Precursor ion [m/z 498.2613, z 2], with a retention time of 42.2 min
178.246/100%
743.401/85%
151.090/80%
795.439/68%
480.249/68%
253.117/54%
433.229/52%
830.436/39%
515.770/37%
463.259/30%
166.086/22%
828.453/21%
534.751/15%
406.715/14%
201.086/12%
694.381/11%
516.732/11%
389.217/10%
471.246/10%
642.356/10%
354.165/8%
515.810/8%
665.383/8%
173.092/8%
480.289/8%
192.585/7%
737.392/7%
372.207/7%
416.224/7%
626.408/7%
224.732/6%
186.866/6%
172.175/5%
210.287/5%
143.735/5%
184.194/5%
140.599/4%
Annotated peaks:
mz,ion
166.09,y1
253.12,y2
354.17,y3
694.38,y6
795.44,y7
201.09,b2
642.36,b6
743.40,b7
372.21,b7^2+
830.44,b8
389.22,y7-H2O^2+
406.72,b8-H2O^2+
173.09,a2
First choice: AETARLTSF
Chance of being right: 0.99
Lower-ranked matches: none close
Calculated monoisotopic mass: 994.5084 Da
Precursor error: -0.3 ppm
Matched intensity: 40%
Backbone bonds with an ion: 5 of 8
Source protein: T-complex protein 1 subunit beta (CCT2, P78371)
Species: Homo sapiens

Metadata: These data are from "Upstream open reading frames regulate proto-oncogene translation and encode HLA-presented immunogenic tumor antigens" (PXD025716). Sample: Homo sapiens. No protease was used to prepare these peptides. The data were collected using CID fragmentation.